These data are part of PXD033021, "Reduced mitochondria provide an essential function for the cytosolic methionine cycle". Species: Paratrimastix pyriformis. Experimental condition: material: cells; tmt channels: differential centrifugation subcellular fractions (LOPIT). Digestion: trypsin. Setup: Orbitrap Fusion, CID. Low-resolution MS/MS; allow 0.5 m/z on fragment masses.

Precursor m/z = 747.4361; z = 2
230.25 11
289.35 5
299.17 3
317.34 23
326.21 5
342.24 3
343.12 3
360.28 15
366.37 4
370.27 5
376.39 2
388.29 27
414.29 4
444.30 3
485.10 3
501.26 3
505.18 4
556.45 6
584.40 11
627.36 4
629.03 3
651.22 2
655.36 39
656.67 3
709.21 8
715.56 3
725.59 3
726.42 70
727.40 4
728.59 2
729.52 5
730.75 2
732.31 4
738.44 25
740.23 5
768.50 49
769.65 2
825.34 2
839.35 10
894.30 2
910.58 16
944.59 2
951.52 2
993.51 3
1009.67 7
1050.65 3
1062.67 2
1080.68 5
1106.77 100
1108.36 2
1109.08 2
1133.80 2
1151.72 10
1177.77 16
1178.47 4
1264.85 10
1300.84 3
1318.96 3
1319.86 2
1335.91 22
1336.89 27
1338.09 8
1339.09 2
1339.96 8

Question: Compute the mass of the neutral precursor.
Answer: Computed: 1492.858 Da. Method: (m/z − 1.00728) × 2.

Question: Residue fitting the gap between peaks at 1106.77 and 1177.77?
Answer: The distance between the peaks is 71.00, which fits the residue mass of alanine (A), 71.04.

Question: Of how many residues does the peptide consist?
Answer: Peptide length = 13 residues.

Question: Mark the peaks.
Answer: a1 289.35 | b1 317.34 | y3-NH3 326.21 | y3 343.12 | a2 360.28 | b2-H2O 370.27 | b2 388.29 | y4 414.29 | y5 501.26 | a4 556.45 | b4 584.40 | a5 627.36 | b5 655.36 | y7 726.42 | y7+i 727.40 | prec-H2O^2 738.44 | b6 768.50 | b6+i 769.65 | y8 839.35 | y9 910.58 | b8 993.51 | y10 1009.67 | b9-H2O 1062.67 | b9 1080.68 | y11 1106.77 | b10-H2O 1133.80 | b10 1151.72 | y12 1177.77

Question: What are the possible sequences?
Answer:
- (tmt)-SAPVAIPQSAPAR, probability 99%

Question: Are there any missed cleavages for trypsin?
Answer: No site was missed.

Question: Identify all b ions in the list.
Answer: b1, b2, b4, b5, b6, b8, b9 and b10.

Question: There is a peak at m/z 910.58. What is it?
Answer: mz=910.58; ion=y9; description=the last 9 residues (AIPQSAPAR), charge 1+

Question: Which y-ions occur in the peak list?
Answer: y3, y4, y5, y7, y8, y9, y10, y11 and y12.